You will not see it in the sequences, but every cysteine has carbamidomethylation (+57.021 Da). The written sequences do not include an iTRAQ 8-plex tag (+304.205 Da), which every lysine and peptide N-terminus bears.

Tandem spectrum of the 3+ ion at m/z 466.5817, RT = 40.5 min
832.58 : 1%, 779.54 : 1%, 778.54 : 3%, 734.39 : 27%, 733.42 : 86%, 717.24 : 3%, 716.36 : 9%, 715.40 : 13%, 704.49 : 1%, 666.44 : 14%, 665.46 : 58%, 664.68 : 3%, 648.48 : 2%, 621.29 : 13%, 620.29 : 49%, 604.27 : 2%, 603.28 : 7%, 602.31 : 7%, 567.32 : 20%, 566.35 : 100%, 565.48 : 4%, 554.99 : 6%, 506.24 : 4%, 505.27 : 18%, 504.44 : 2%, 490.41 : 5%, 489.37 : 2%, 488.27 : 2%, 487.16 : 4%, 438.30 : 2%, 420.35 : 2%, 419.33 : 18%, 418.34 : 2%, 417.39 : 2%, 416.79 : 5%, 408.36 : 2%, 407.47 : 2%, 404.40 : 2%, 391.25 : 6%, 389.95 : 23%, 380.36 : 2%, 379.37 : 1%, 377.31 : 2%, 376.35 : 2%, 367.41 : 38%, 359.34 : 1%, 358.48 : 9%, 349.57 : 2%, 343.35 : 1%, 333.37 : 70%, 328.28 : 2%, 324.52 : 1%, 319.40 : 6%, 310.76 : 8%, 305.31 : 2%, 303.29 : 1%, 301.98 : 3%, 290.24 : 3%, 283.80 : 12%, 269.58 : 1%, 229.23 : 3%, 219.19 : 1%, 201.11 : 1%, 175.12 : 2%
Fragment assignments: 566.35 -> b2; 733.42 -> y6; 333.37 -> b3++; 665.46 -> b3; 620.29 -> y5; 367.41 -> y6++; 734.39 -> y6 iso1; 389.95 -> b4++; 567.32 -> b2 iso1; 419.33 -> b1; 505.27 -> y4; 666.44 -> b3 iso1; 621.29 -> y5 iso1; 715.40 -> y6-H2O; 283.80 -> b2++; 310.76 -> y5++; 602.31 -> y5-H2O; 554.99 -> b7++; 391.25 -> y3; 416.79 -> y7++; 490.41 -> y8++; 506.24 -> y4 iso1; 778.54 -> b4; 290.24 -> y2; 648.48 -> b3-NH3; 420.35 -> b1 iso1; 175.12 -> y1; 504.44 -> b6++; 779.54 -> b4 iso1
Assignment: NFVLDNTDR 99%
PTMs: only the fixed ones
Monoisotopic mass: 1396.7253 Da
Matched intensity: 87%
Bonds covered: 8 of 8
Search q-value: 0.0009
Precursor neutral mass: 1396.723 Da

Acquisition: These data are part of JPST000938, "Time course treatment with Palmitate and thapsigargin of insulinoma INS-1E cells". Sampled organism(s): Rattus rattus. Experimental condition: material: INS-1E insulinoma cells; strain: INS-1E. The digesting enzyme was trypsin. The fragmentation method was CID, and the measurements were made on LTQ Orbitrap Velos. Low-resolution MS/MS; allow 0.5 m/z on fragment masses.